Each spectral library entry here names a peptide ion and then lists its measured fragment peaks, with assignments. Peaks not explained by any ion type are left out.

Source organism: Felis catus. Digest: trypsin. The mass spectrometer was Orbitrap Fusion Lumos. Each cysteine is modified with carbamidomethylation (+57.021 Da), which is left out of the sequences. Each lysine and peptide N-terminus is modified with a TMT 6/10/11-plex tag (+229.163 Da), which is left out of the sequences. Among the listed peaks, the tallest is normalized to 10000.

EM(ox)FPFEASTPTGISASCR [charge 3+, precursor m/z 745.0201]
(102.0546 1353) <E immonium>
(120.0803 3687) <F immonium>
(175.1184 1395) <y_1+>
(230.1695 6094) <tag ion>
(238.1181 807) <int(PTG-H2O)>
(256.1285 934) <int(PTG)>
(374.1698 1987) <int(PFE)>
(506.2474 2161) <b_2+>
(580.2495 2537) <y_5+>
(589.3170 856) <b_3-CH4SO+>
(625.3201 1410) <a_3+>
(653.3157 10000) <b_3+>
(851.4018 1851) <y_8+>
(897.4453 6748) <b_5+>
(948.4540 7642) <y_9+>
(1026.4847 3911) <b_6+>
(1097.5200 2391) <b_7+>
Estimated probability: 99%